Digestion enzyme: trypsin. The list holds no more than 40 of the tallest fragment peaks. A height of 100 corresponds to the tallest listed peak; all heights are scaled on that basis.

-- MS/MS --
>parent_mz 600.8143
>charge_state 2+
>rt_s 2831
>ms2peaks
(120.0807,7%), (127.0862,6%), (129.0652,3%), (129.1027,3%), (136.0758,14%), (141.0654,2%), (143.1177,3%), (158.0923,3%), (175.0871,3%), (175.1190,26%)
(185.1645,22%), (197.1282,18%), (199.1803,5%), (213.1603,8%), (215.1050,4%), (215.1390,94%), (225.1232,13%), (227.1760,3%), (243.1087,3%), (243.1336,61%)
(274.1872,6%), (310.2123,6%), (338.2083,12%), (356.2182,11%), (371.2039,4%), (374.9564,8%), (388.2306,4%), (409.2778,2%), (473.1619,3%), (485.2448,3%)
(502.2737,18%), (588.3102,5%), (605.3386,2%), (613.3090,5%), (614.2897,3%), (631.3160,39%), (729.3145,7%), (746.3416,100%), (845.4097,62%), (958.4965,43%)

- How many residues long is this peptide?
  10 residues in total.

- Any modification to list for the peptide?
  No, none to report.

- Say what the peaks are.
  y1-NH3 (158.0923), y1 (175.1190), LV-CO internal (185.1645), LL-CO internal (199.1803), LV internal (213.1603), VD internal (215.1050), a2 (215.1390), b2-H2O (225.1232), LL internal (227.1760), b2 (243.1336), y2 (274.1872), b3-H2O (338.2083), b3 (356.2182), y3-NH3 (371.2039), y3 (388.2306), DENN internal (473.1619), y4-NH3 (485.2448), y4 (502.2737), y5-H2O (613.3090), y5-NH3 (614.2897), y5 (631.3160), y6-NH3 (729.3145), y6 (746.3416), y7 (845.4097), y8 (958.4965)

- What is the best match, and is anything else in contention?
  ELLVDENNVR
Confidence in the match: 99%

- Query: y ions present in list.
  y1, y2, y3, y4, y5, y6, y7 and y8.

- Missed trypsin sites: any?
  Zero missed sites.

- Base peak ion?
  The ion observed at m/z 746.3416 is y6. It represents the last 6 residues (DENNVR), charge 1+.